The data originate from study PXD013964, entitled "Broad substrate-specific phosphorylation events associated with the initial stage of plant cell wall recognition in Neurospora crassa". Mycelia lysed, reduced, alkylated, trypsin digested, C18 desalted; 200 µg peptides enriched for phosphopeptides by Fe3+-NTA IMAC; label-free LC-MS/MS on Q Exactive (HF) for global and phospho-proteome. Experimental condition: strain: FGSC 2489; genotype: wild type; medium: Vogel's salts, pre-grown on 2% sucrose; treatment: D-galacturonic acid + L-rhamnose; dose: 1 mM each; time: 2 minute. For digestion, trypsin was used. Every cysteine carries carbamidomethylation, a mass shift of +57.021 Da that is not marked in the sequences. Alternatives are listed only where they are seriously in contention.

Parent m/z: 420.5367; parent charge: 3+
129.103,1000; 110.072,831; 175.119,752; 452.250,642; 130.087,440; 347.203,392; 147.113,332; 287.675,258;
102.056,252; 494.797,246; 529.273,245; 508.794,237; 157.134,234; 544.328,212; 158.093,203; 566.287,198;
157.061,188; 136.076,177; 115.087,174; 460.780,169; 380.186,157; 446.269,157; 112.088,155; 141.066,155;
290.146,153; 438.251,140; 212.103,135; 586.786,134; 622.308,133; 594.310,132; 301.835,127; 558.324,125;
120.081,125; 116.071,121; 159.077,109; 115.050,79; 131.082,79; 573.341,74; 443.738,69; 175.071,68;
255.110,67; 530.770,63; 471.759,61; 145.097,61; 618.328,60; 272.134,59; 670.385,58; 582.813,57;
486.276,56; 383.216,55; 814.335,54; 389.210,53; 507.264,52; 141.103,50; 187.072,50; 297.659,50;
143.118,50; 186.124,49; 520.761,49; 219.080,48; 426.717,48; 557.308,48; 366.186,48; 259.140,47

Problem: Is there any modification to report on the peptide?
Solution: Negative.

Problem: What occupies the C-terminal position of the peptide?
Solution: The residue is arginine (R).

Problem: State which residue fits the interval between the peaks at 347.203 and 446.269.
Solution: The step is 99.066; valine (V) has residue mass 99.068 and matches it.

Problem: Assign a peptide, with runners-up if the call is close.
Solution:
1. SDDRPNEVATR (99%)

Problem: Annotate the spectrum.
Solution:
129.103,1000 none; 110.072,831 none; 175.119,752 y1; 452.250,642 none; 130.087,440 none; 347.203,392 y3; 147.113,332 none; 287.675,258 none;
102.056,252 Imm-E; 494.797,246 none; 529.273,245 y9^2+; 508.794,237 none; 157.134,234 none; 544.328,212 none; 158.093,203 y1-17; 566.287,198 none;
157.061,188 none; 136.076,177 none; 115.087,174 none; 460.780,169 none; 380.186,157 none; 446.269,157 y4; 112.088,155 Imm-R-17; 141.066,155 none;
290.146,153 none; 438.251,140 none; 212.103,135 none; 586.786,134 y10^2+; 622.308,133 none; 594.310,132 none; 301.835,127 none; 558.324,125 none;
120.081,125 none; 116.071,121 none; 159.077,109 none; 115.050,79 none; 131.082,79 none; 573.341,74 none; 443.738,69 none; 175.071,68 a2;
255.110,67 none; 530.770,63 none; 471.759,61 y8^2+; 145.097,61 none; 618.328,60 none; 272.134,59 none; 670.385,58 none; 582.813,57 none;
486.276,56 none; 383.216,55 none; 814.335,54 b7; 389.210,53 none; 507.264,52 none; 141.103,50 none; 187.072,50 none; 297.659,50 none;
143.118,50 none; 186.124,49 none; 520.761,49 y9-17^2+; 219.080,48 none; 426.717,48 none; 557.308,48 y5-18; 366.186,48 none; 259.140,47 y2-17

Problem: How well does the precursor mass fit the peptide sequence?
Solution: Theoretical m/z = 420.5373, thus error = -1.5 ppm.